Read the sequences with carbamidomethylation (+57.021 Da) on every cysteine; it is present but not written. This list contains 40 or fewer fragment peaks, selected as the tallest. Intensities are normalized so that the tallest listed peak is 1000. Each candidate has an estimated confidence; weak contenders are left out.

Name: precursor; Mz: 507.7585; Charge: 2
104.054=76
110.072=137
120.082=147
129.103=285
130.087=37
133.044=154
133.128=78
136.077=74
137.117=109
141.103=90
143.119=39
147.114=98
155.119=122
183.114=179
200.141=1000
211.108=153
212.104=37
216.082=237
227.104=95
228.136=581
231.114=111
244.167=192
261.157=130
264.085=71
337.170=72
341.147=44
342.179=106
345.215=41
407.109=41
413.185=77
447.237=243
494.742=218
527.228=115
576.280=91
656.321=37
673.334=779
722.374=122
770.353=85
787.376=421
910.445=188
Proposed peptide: NLNPEWNK
Certainty: 99%
Modifications: none; Elemental formula: C45H67N13O14; Neutral mass: 1013.502 Da
Fragment assignments:
104.054=76 "unknown"
110.072=137 "unknown"
120.082=147 "unknown"
129.103=285 "y1-H2O"
130.087=37 "y1-NH3"
133.044=154 "unknown"
133.128=78 "unknown"
136.077=74 "unknown"
137.117=109 "unknown"
141.103=90 "unknown"
143.119=39 "unknown"
147.114=98 "y1"
155.119=122 "unknown"
183.114=179 "unknown"
200.141=1000 "a2"
211.108=153 "b2-NH3"
212.104=37 "int(NP)"
216.082=237 "unknown"
227.104=95 "int(PE)"
228.136=581 "b2"
231.114=111 "unknown"
244.167=192 "unknown"
261.157=130 "y2"
264.085=71 "unknown"
337.170=72 "y5++"
341.147=44 "int(NPE)"
342.179=106 "b3"
345.215=41 "unknown"
407.109=41 "unknown"
413.185=77 "int(PEW)"
447.237=243 "y3"
494.742=218 "unknown"
527.228=115 "int(NPEW)"
576.280=91 "y4"
656.321=37 "unknown"
673.334=779 "y5"
722.374=122 "unknown"
770.353=85 "y6-NH3"
787.376=421 "y6"
910.445=188 "unknown"

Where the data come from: The biological material was derived from Homo sapiens. Recorded for this sample: extract: whole proteome; method: triplex SILAC (light/medium/heavy), basic reversed-phase fractionation, Q Exactive; silac mix: light DMSO, medium lenalidomide 1 uM, heavy lenalidomide 10 uM; fraction: 17. Cleavage enzyme: trypsin. Dissociation method: HCD.